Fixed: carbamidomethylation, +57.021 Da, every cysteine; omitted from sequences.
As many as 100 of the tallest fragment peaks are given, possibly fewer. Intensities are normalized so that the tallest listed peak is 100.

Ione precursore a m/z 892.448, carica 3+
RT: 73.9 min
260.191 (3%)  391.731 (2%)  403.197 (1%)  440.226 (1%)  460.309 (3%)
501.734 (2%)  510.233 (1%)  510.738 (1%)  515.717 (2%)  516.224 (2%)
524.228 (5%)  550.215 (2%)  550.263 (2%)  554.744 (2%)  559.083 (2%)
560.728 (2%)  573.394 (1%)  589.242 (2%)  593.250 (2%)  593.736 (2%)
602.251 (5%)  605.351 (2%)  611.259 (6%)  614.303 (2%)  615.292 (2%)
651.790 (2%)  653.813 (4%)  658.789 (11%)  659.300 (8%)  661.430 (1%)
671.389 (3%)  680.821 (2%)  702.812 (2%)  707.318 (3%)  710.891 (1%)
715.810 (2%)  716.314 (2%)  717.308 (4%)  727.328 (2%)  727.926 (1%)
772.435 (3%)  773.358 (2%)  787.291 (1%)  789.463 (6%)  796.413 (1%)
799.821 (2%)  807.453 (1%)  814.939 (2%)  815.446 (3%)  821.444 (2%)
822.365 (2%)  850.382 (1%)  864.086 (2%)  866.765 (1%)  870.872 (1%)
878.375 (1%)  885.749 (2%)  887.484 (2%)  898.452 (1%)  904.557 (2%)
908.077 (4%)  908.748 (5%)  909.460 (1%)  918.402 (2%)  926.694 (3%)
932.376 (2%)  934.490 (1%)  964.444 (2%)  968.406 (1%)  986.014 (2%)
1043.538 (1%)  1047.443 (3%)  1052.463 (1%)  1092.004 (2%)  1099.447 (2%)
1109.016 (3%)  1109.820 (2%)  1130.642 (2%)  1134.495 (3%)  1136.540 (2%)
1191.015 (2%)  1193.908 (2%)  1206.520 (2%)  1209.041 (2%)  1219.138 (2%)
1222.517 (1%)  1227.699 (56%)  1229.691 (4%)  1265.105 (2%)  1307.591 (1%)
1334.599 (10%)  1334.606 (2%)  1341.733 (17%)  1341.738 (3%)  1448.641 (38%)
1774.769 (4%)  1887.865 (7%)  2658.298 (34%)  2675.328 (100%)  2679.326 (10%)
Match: FDGRDNGDGISSINPNNIESLTVLK (90%)
Formula: C113H183N33O42
Calculated monoisotopic mass: 2674.3198 Da
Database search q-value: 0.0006
Protein match: TonB-linked outer membrane protein, SusC/RagA family (SAMN05444388_10231, A0A1M5IDF3)
Residues: 197-221
Protein's organism: Flavobacterium johnsoniae
Observed mass: 2674.322 Da
Order taken from the database: F1-N6, G7-I10, N16-I18, E19-S20, T22-L24
Assignments: 460.309 = y4+, 515.717 = b10-NH3++, 524.228 = b10++, 573.394 = y5+, 602.251 = b12-H2O++, 605.351 = y11-H2O++, 611.259 = b12++, 658.789 = b13-H2O++, 659.300 = b13-NH3++, 715.810 = b14-H2O++, 716.314 = b14-NH3++, 727.926 = y13++, 772.435 = y7-NH3+, 773.358 = b15++, 789.463 = y7+, 814.939 = y15++, 815.446 = y15++ M+1, 878.375 = b17-H2O++, 986.014 = y19++, 1047.443 = b10+, 1130.642 = y10+, 1134.495 = b11+, 1227.699 = y11+, 1265.105 = b24++, 1334.599 = b13+, 1341.738 = y12+, 1448.641 = b14+, 2675.328 = precursor+

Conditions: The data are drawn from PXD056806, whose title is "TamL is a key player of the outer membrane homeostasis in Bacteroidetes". Taxon: Flavobacterium johnsoniae. The sample: medium: CYE medium. The digesting enzyme was trypsin. Data were collected on timsTOF Pro.